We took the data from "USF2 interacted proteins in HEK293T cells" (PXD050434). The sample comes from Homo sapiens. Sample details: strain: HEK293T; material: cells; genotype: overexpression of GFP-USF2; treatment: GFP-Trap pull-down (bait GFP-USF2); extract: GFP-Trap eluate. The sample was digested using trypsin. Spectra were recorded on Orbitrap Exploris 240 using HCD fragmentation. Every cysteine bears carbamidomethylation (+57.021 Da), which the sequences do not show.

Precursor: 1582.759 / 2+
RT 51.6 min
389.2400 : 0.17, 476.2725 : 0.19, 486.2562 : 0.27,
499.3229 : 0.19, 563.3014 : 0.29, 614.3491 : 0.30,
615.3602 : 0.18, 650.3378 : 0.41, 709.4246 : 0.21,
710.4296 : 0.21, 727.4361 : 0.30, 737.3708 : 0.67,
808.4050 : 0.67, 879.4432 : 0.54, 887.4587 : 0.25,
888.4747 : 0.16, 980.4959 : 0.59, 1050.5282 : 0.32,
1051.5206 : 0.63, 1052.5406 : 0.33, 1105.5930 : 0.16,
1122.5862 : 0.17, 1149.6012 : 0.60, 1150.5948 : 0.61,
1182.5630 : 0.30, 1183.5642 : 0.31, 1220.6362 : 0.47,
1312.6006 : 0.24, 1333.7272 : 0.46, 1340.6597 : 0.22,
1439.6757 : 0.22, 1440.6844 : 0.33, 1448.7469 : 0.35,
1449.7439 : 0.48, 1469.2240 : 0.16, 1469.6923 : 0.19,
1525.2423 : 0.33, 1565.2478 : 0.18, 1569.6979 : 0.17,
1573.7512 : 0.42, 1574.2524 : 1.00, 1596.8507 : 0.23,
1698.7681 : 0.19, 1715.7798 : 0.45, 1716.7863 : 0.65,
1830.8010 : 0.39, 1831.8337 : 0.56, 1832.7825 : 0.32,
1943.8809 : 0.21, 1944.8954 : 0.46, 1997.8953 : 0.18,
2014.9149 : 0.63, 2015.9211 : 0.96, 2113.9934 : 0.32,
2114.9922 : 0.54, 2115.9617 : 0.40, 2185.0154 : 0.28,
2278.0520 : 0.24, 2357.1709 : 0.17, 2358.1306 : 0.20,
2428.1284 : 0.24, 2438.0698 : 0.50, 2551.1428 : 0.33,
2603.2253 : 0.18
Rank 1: DIKEKLCYVALDFEQ(deam)EMATAASSSSLEK 0.75
What each peak is:
389.2400 : 0.17 "y3", 476.2725 : 0.19 "y4", 486.2562 : 0.27 "b4",
499.3229 : 0.19 "internal-IKEK", 563.3014 : 0.29 "y5", 614.3491 : 0.30 "b5",
615.3602 : 0.18 "?", 650.3378 : 0.41 "y6", 709.4246 : 0.21 "b6-H2O",
710.4296 : 0.21 "?", 727.4361 : 0.30 "b6", 737.3708 : 0.67 "y7",
808.4050 : 0.67 "y8", 879.4432 : 0.54 "y9", 887.4587 : 0.25 "b7",
888.4747 : 0.16 "?", 980.4959 : 0.59 "y10", 1050.5282 : 0.32 "b8",
1051.5206 : 0.63 "y11", 1052.5406 : 0.33 "?", 1105.5930 : 0.16 "?",
1122.5862 : 0.17 "?", 1149.6012 : 0.60 "b9", 1150.5948 : 0.61 "b9 isotope",
1182.5630 : 0.30 "y12", 1183.5642 : 0.31 "y12 isotope", 1220.6362 : 0.47 "b10",
1312.6006 : 0.24 "?", 1333.7272 : 0.46 "b11", 1340.6597 : 0.22 "?",
1439.6757 : 0.22 "?", 1440.6844 : 0.33 "?", 1448.7469 : 0.35 "b12",
1449.7439 : 0.48 "b12 isotope", 1469.2240 : 0.16 "?", 1469.6923 : 0.19 "?",
1525.2423 : 0.33 "y27^2+", 1565.2478 : 0.18 "?", 1569.6979 : 0.17 "y15",
1573.7512 : 0.42 "precursor-H2O^2+", 1574.2524 : 1.00 "precursor-NH3^2+", 1596.8507 : 0.23 "?",
1698.7681 : 0.19 "y16-H2O", 1715.7798 : 0.45 "?", 1716.7863 : 0.65 "y16",
1830.8010 : 0.39 "?", 1831.8337 : 0.56 "?", 1832.7825 : 0.32 "?",
1943.8809 : 0.21 "?", 1944.8954 : 0.46 "y18", 1997.8953 : 0.18 "y19-H2O",
2014.9149 : 0.63 "?", 2015.9211 : 0.96 "y19", 2113.9934 : 0.32 "b17",
2114.9922 : 0.54 "y20", 2115.9617 : 0.40 "?", 2185.0154 : 0.28 "b18",
2278.0520 : 0.24 "y21", 2357.1709 : 0.17 "?", 2358.1306 : 0.20 "?",
2428.1284 : 0.24 "b21", 2438.0698 : 0.50 "y22", 2551.1428 : 0.33 "y23",
2603.2253 : 0.18 "?"